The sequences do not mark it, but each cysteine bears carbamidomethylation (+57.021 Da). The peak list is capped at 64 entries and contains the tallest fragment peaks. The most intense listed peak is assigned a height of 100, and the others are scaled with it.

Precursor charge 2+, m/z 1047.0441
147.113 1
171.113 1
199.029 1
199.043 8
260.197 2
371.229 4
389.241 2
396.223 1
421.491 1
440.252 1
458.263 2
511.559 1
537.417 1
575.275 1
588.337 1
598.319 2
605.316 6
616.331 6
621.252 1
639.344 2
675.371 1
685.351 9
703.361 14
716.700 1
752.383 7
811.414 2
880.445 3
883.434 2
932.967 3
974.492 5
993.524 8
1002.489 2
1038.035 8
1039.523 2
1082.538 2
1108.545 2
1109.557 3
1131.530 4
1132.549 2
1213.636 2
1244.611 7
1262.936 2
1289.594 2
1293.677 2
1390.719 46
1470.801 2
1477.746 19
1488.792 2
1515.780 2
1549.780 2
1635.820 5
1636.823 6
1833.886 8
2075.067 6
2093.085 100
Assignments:
2093.085 precursor
1390.719 y12
1477.746 y13
703.361 b7
685.351 b7-H2O
1833.886 b17
993.524 y8
1038.035 precursor-H2O^2+
752.383 y6
616.331 b6
1636.823 y15 isotope
605.316 y5
974.492 y18-NH3^2+
1635.820 y15
371.229 y3-H2O
880.445 y7
1109.557 y9 isotope
639.344 internal PGKDIQ
260.197 y2
1082.538 b11-H2O
1293.677 y11
1488.792 b14
1108.545 y9
458.263 b4
389.241 y3
1213.636 b12
598.319 b6-H2O
147.113 y1
588.337 a6
440.252 b4-H2O
675.371 a7
Best hit: KTVESASPGKDIQFTDEIK (0.99)
Modified residues: none; Molecular formula: C91H149N23O33; Mass error: +2.3 ppm; Matched intensity: 83%; Backbone bonds with an ion: 12 of 18; Residues whose order the peaks leave open: K1-E4, S5-A6, G9-K10, T15-D16

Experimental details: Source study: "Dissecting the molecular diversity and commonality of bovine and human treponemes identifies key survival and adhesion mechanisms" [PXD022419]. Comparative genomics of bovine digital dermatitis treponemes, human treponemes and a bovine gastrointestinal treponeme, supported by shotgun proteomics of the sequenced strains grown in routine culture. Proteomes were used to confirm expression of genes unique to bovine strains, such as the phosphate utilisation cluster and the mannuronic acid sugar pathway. Experimental condition: organism: Treponema phagedenis; material: cell pellet. Protease used: trypsin. The instrument was Q Exactive.